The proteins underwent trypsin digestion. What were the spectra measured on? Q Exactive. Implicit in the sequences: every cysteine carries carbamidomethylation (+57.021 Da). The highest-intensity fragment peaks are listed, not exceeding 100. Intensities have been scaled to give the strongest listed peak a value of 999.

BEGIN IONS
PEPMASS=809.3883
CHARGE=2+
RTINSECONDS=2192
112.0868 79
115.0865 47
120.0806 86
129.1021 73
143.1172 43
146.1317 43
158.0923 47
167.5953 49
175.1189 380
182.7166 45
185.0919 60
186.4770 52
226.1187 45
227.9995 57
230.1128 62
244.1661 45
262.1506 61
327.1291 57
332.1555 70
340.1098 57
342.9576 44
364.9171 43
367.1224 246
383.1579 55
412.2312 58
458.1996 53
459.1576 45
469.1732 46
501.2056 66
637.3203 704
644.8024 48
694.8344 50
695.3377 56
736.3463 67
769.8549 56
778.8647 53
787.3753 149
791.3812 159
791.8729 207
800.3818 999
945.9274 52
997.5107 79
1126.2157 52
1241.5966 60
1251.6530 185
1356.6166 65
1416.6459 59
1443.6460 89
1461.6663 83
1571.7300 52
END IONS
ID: no peptide assigned